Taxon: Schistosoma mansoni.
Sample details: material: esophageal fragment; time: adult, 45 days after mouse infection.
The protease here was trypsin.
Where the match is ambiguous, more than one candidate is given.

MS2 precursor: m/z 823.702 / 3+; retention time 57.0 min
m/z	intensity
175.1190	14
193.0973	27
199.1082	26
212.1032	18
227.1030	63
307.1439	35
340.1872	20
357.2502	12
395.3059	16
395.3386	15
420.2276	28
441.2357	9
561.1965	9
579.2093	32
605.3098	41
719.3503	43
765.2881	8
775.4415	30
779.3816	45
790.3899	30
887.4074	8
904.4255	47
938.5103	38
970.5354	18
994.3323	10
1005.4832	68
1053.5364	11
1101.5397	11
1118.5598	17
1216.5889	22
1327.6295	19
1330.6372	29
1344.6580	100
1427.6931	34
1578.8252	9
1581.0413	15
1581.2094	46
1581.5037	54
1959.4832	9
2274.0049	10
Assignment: M[Oxidation]ESSQWC[Carbamidomethyl]SLPELTNANGQLC[Carbamidomethyl]K, probability 0.99
Mods: oxidation on M1, carbamidomethylation on C7 and carbamidomethylation on C20
Elemental formula: C101H161N29O37S3
Monoisotopic mass: 2468.0770 Da
Cleavages seen: 11 of 20
Protein: Glycogen debranching enzyme (A0A3Q0KC14)
Location: 1606-1626
Order not fixed by the main ion series: M1-Q5, C7-L9, P10-E11, G17-Q18, C20-K21
Peak annotations: 307.1439 is y2 +C[Carbamidomethyl]K, 420.2276 is y3 +L, 605.3098 is y5 +GQ, 719.3503 is y6 +N, 790.3899 is y7 +A, 904.4255 is y8 +N, 1005.4832 is y9 +T, 1118.5598 is y10 +L, 1344.6580 is y12 +PE, 579.2093 is b5, 765.2881 is b6 +W, 887.4074 is y8-NH3, 1101.5397 is y10-NH3, 1327.6295 is y12-NH3, 561.1965 is b5-H2O, 994.3323 is b8-H2O, 199.1082 is int. PE-CO, 227.1030 is int. PE, 340.1872 is int. LPE, 441.2357 is int. PELT